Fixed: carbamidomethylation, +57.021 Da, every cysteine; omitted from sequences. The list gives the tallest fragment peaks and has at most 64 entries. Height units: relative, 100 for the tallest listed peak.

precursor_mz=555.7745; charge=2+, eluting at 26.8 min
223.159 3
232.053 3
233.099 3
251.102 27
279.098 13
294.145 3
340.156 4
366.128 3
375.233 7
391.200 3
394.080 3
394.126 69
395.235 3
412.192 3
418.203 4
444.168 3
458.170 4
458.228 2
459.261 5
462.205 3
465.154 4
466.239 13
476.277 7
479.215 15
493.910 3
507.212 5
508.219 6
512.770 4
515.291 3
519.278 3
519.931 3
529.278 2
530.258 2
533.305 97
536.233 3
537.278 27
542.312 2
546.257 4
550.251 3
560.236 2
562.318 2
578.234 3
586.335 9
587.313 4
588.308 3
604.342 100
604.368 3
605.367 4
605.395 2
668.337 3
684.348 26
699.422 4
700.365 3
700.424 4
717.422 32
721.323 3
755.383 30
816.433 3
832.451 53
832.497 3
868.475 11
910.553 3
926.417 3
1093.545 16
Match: N[+0.9840]YDLAGTTVR
Est. probability: 0.98
Precursor error: -0.8 ppm
Explained intensity: 66%
Bonds covered: 6 of 9
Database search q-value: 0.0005
Protein match: 25 kDa outer-membrane immunogenic protein (omp25, Q44664)
Location: 188-197
Species: Brucella abortus
Order not fixed by the main ion series: N1-Y2, T8-R10
Peak assignments: 375.23 is y3 +TVR | 476.28 is y4 +T | 533.31 is y5 +G | 604.34 is y6 +A | 717.42 is y7 +L | 832.45 is y8 +D | 279.10 is b2 +N[+0.9840]Y | 394.13 is b3 +D | 507.21 is b4 +L | 578.23 is b5 +A | 459.26 is y4-NH3 | 515.29 is y5-H2O | 586.34 is y6-H2O | 587.31 is y6-NH3 | 699.42 is y7-H2O | 560.24 is b5-H2O | 251.10 is a2 | 366.13 is a3 | 479.22 is a4 | 550.25 is a5

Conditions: The sample analysed here came from Brucella abortus. Sample conditions: material: cell lysate; extract: Strep-tag affinity pull-down of MpcA (MagStrep XT beads). enzyme=trypsin. Instrument of acquisition: timsTOF Pro.